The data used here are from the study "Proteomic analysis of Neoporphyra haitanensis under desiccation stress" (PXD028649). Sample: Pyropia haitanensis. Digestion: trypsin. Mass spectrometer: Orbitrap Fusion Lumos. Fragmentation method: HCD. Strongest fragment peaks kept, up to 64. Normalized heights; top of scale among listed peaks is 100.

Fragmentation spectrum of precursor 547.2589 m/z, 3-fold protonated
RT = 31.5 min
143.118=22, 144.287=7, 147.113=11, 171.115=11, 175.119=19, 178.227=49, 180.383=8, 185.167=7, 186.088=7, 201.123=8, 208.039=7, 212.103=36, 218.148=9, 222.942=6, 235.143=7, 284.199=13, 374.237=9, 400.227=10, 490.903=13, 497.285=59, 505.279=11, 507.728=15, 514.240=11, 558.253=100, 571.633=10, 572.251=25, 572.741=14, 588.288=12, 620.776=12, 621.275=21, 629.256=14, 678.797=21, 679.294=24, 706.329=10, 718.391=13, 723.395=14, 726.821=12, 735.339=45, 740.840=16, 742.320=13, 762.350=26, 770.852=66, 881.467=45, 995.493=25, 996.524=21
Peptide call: VALVYGQMNEPPGAR with a calcium ion in place of two protons (+37.947 Da); the site is not settled
Estimated confidence: 90%
Next best: none
Marked peaks: a2 at 143.118; b2 at 171.115; y1 at 175.119; b3 at 284.199; y4 at 400.227; y5 at 497.285; y14^3 at 514.240; y11^2 at 629.256; y12^2 at 678.797; y12^2+i at 679.294; y13-NH3^2 at 726.821; y13^2 at 735.339; y14^2 at 770.852